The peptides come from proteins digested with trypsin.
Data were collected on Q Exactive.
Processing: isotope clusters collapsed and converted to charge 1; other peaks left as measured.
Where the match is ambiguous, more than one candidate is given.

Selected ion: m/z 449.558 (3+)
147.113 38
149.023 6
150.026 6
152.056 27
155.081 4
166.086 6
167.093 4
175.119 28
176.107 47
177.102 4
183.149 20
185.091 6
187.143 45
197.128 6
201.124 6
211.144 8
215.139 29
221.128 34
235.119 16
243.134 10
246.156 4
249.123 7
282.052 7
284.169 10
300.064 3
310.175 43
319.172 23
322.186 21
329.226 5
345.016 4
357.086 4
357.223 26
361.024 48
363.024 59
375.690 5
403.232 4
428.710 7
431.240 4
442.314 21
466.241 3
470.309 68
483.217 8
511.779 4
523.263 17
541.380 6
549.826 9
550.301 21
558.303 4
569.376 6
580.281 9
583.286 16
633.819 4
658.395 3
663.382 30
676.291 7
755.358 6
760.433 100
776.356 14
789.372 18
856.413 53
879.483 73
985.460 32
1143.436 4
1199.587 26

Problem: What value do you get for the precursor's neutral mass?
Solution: 1345.652 Da, which is the difference m/z − 1.00728 multiplied by 3.

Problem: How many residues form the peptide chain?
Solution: Residue count: 11.

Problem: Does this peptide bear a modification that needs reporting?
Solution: No, nothing to report.

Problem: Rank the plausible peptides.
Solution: FTLETSSRDYK
Reliability: firm
Close rivals: none

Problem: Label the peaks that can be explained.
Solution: 147.113 [y1] | 221.128 [a2] | 249.123 [b2] | 310.175 [y2] | 428.710 [y7²⁺] | 856.413 [y7] | 985.460 [y8] | 1199.587 [y10]

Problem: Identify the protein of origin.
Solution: DNA topoisomerase 2 top-2 (top-2, Q23670), residues 212 to 222.

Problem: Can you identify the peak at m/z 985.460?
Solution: For m/z 985.460, the assignment is y8: the last 8 residues (ETSSRDYK), charge 1+.